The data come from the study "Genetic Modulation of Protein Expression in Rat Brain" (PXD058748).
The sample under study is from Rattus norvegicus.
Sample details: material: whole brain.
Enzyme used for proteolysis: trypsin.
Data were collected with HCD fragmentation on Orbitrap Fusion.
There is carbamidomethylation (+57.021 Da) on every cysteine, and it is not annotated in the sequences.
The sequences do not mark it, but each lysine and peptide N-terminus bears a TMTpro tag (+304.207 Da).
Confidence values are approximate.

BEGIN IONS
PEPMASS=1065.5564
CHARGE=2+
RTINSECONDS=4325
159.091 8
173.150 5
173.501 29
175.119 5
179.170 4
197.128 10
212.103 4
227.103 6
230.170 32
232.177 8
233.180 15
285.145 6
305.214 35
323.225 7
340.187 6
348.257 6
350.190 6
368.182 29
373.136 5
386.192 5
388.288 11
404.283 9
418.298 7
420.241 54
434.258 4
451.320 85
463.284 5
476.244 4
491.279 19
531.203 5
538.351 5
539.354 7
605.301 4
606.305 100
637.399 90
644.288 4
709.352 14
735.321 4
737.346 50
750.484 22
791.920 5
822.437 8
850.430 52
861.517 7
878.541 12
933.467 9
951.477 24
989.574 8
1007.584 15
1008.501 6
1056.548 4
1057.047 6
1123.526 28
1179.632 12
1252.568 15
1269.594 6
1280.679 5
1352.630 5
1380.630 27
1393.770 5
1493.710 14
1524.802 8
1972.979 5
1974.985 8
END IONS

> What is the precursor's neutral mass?
Neutral mass: 2129.098 Da; formula: (m/z − 1.00728) × 2.

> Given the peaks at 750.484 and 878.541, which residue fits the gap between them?
A gap of 128.057 fits glutamine (Q), residue mass 128.059.

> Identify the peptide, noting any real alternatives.
DADMLTGDEQIWK
Probability correct: 99%

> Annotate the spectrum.
159.091 imm(W)
305.214 tag ion
373.136 int. DEQ
420.241 b1+
451.320 y1+
463.284 a2+
491.279 b2+
606.305 b3+
637.399 y2+
709.352 a4+
737.346 b4+
750.484 y3+
822.437 a5+
850.430 b5+
861.517 y4-NH3+
878.541 y4+
933.467 b6-H2O+
951.477 b6+
989.574 y5-H2O+
1007.584 y5+
1008.501 b7+
1056.548 precursor-H2O++
1057.047 precursor-NH3++
1123.526 b8+
1179.632 y7+
1252.568 b9+
1280.679 y8+
1352.630 a10+
1380.630 b10+
1393.770 y9+
1493.710 b11+
1524.802 y10+